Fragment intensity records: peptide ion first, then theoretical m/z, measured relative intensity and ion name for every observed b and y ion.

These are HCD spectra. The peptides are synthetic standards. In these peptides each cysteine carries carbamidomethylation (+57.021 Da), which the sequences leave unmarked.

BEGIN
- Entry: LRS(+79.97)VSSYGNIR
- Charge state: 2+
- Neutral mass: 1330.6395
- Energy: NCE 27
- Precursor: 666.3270
peak_mz & abundance & ion \\
175.119 & 320 & y_1 \\
270.192 & 430 & b_2 \\
288.203 & 170 & y_2 \\
402.246 & 60 & y_3 \\
437.191 & 330 & b_3 \\
459.267 & 180 & y_4 \\
536.259 & 40 & b_4 \\
579.271 & 60 & b_10^2 \\
609.785 & 150 & y_10^2 \\
622.331 & 250 & y_5 \\
709.363 & 350 & y_6 \\
796.395 & 999 & y_7 \\
895.463 & 689 & y_8 \\
930.408 & 90 & b_8 \\
1044.451 & 250 & b_9 \\
1062.462 & 380 & y_9 \\
1157.535 & 220 & b_10 \\
END

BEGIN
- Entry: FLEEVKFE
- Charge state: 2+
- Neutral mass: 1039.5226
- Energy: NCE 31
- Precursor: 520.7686
peak_mz & abundance & ion \\
148.060 & 270 & y_1 \\
261.160 & 699 & b_2 \\
295.129 & 180 & y_2 \\
390.202 & 100 & b_3 \\
423.224 & 619 & y_3 \\
447.234 & 50 & y_7^2 \\
519.245 & 50 & b_4 \\
522.292 & 350 & y_4 \\
618.313 & 40 & b_5 \\
651.335 & 350 & y_5 \\
746.408 & 60 & b_6 \\
780.377 & 999 & y_6 \\
893.461 & 210 & y_7 \\
END

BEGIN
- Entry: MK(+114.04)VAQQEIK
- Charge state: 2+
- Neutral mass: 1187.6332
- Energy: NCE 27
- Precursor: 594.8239
peak_mz & abundance & ion \\
147.113 & 130 & y_1 \\
260.197 & 130 & y_2 \\
374.186 & 230 & b_2 \\
389.239 & 40 & y_3 \\
400.708 & 10 & b_6^2 \\
465.229 & 30 & b_7^2 \\
473.254 & 200 & b_3 \\
517.298 & 80 & y_4 \\
529.304 & 240 & y_8^2 \\
544.291 & 60 & b_4 \\
645.357 & 110 & y_5 \\
672.350 & 50 & b_5 \\
716.394 & 539 & y_6 \\
800.408 & 40 & b_6 \\
815.462 & 999 & y_7 \\
929.451 & 120 & b_7 \\
1042.535 & 80 & b_8 \\
1057.600 & 70 & y_8 \\
END

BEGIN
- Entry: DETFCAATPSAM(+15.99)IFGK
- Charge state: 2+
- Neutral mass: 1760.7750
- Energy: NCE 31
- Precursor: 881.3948
peak_mz & abundance & ion \\
147.113 & 50 & y_1 \\
204.134 & 160 & y_2 \\
245.077 & 120 & b_2 \\
346.124 & 140 & b_3 \\
351.203 & 210 & y_3 \\
464.287 & 120 & y_4 \\
493.193 & 20 & b_4 \\
611.322 & 100 & y_5 \\
653.224 & 40 & b_5 \\
682.359 & 70 & y_6 \\
724.261 & 40 & b_6 \\
769.391 & 40 & y_7 \\
795.298 & 40 & b_7 \\
866.444 & 999 & y_8 \\
896.345 & 30 & b_8 \\
967.492 & 400 & y_9 \\
1038.529 & 320 & y_10 \\
1109.566 & 260 & y_11 \\
1269.597 & 70 & y_12 \\
END

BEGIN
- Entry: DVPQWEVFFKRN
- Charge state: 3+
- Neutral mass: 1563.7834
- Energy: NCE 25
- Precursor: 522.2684
peak_mz & abundance & ion \\
215.103 & 109 & b_2 \\
405.735 & 16 & y_6^2 \\
563.296 & 94 & y_8^2 \\
627.325 & 47 & y_9^2 \\
675.851 & 999 & y_10^2 \\
1125.584 & 16 & y_8 \\
END

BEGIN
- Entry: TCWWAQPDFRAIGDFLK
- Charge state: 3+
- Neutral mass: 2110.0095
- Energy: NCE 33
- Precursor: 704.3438
peak_mz & abundance & ion \\
147.113 & 350 & y_1 \\
260.197 & 210 & y_2 \\
262.086 & 999 & b_2 \\
407.265 & 200 & y_3 \\
448.165 & 180 & b_3 \\
533.806 & 380 & y_9^2 \\
579.314 & 110 & y_5 \\
639.846 & 539 & y_11^2 \\
703.875 & 130 & y_12^2 \\
739.394 & 519 & y_13^2 \\
763.435 & 40 & y_7 \\
832.433 & 549 & y_14^2 \\
925.473 & 350 & y_15^2 \\
1066.604 & 290 & y_9 \\
1181.631 & 40 & y_10 \\
1278.684 & 519 & y_11 \\
1406.743 & 30 & y_12 \\
1477.780 & 170 & y_13 \\
END

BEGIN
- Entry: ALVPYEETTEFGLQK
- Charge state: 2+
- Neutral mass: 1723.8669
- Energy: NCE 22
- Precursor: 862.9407
peak_mz & abundance & ion \\
185.128 & 100 & b_2 \\
275.171 & 10 & y_2 \\
284.197 & 100 & b_3 \\
445.277 & 10 & y_4 \\
592.345 & 10 & y_5 \\
673.356 & 10 & b_6 \\
721.346 & 999 & y_12^2 \\
770.880 & 130 & y_13^2 \\
822.436 & 20 & y_7 \\
923.483 & 20 & y_8 \\
1052.526 & 20 & y_9 \\
1181.568 & 30 & y_10 \\
1441.685 & 200 & y_12 \\
END

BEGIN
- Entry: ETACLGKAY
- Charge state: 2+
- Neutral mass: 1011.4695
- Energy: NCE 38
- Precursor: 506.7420
peak_mz & abundance & ion \\
182.081 & 779 & y_1 \\
231.098 & 210 & b_2 \\
253.118 & 270 & y_2 \\
302.135 & 20 & b_3 \\
356.178 & 110 & y_6^2 \\
381.213 & 370 & y_3 \\
438.235 & 999 & y_4 \\
442.221 & 30 & y_8^2 \\
462.165 & 30 & b_4 \\
551.319 & 450 & y_5 \\
711.349 & 250 & y_6 \\
782.387 & 130 & y_7 \\
831.403 & 40 & b_8 \\
883.434 & 20 & y_8 \\
END

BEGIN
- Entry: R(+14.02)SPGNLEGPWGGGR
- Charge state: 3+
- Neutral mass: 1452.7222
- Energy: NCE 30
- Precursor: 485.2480
peak_mz & abundance & ion \\
175.119 & 30 & y_1 \\
232.140 & 50 & y_2 \\
258.156 & 50 & b_2 \\
263.640 & 50 & b_5^2 \\
266.635 & 10 & y_5^2 \\
289.162 & 80 & y_3 \\
315.161 & 420 & y_6^2 \\
320.182 & 80 & b_6^2 \\
343.672 & 130 & y_7^2 \\
346.183 & 589 & y_4 \\
412.230 & 120 & b_4 \\
526.273 & 999 & b_5 \\
532.263 & 460 & y_5 \\
629.315 & 440 & y_6 \\
639.357 & 400 & b_6 \\
686.337 & 979 & y_7 \\
768.400 & 300 & b_7 \\
815.379 & 270 & y_8 \\
825.421 & 320 & b_8 \\
END

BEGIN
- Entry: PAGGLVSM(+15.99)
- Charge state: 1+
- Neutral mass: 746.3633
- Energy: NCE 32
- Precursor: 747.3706
peak_mz & abundance & ion \\
166.053 & 80 & y_1 \\
169.097 & 90 & b_2 \\
226.119 & 110 & b_3 \\
253.085 & 280 & y_2 \\
283.140 & 470 & b_4 \\
352.154 & 90 & y_3 \\
396.224 & 999 & b_5 \\
465.238 & 40 & y_4 \\
495.293 & 380 & b_6 \\
579.281 & 30 & y_6 \\
582.325 & 90 & b_7 \\
650.318 & 10 & y_7 \\
END

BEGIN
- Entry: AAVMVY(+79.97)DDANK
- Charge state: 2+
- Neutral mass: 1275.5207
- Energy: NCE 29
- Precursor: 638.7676
peak_mz & abundance & ion \\
143.081 & 190 & b_2 \\
147.113 & 50 & y_1 \\
242.150 & 529 & b_3 \\
261.156 & 70 & y_2 \\
332.193 & 90 & y_3 \\
373.190 & 150 & b_4 \\
447.220 & 90 & y_4 \\
452.676 & 140 & y_7^2 \\
472.259 & 30 & b_5 \\
518.196 & 529 & y_8^2 \\
562.247 & 80 & y_5 \\
567.730 & 130 & y_9^2 \\
805.276 & 649 & y_6 \\
904.345 & 909 & y_7 \\
1035.385 & 999 & y_8 \\
1134.454 & 140 & y_9 \\
END